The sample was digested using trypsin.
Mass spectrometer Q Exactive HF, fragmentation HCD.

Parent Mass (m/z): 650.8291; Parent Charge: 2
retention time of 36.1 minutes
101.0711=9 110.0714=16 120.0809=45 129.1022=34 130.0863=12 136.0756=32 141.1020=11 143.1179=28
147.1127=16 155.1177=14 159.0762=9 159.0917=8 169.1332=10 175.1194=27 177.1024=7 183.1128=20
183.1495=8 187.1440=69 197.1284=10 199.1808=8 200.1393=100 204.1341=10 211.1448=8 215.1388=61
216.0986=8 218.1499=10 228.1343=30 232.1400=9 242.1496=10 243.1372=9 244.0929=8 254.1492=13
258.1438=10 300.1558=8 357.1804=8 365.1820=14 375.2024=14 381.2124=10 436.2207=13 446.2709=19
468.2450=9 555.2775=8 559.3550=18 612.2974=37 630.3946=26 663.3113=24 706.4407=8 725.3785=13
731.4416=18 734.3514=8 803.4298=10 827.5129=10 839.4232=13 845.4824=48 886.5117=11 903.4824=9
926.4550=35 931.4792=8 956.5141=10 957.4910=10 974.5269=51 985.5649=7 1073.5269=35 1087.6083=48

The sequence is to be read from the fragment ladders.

The 2+ precursor at m/z 650.8291 corresponds to a neutral mass of 1299.644 Da.

y series, C-terminal end first, starting from the mass of water plus a proton (19.018):
y1 147.1127: +128.0949 = K
y2 218.1499: +71.0372 = A
y3 381.2124: +163.0625 = Y
y4 468.2450: +87.0326 = S
y5 555.2775: +87.0325 = S
y6 612.2974: +57.0199 = G
y7 725.3785: +113.0811 = L/I
y8 839.4232: +114.0447 = N
y9 926.4550: +87.0318 = S
y10 1073.5269: +147.0719 = F
Last y ion to whole peptide (MH+): 227.12 = a gap that could be A + R, or L/I + N, or Q + V

In the b series, reading runs from the N-terminus and begins at a proton (1.007):
b2 228.1343: +227.1270 = a gap that could be A + R, or L/I + N, or Q + V
b3 375.2024: +147.0681 = F

Putting the steps together: (227.1270 Da)FSNLGSSYAK. This is not a full sequence. Any L could be I.

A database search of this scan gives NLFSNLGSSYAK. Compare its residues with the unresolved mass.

The gap of 227.1270 is NL, calculated 227.127.
The peptide's calculated mass is 1299.646 Da.

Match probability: 99%
Explained peaks:
- 120.0809: immonium F
- 129.1022: y1-H2O+
- 130.0863: y1-NH3+
- 136.0756: immonium Y
- 147.1127: y1+
- 200.1393: a2+
- 218.1499: y2+
- 228.1343: b2+
- 258.1438: internal LGS
- 375.2024: b3+
- 381.2124: y3+
- 468.2450: y4+
- 555.2775: y5+
- 612.2974: y6+
- 725.3785: y7+
- 839.4232: y8+
- 926.4550: y9+
- 1073.5269: y10+
Likely also present: TLLENTAITIGR [z=2] - y1+ 175.1194, b2+ 215.1388, y2+ 232.1400, y4+ 446.2709, y5+ 559.3550, y6+ 630.3946, y7+ 731.4416, y8+ 845.4824, y9+ 974.5269, y10+ 1087.6083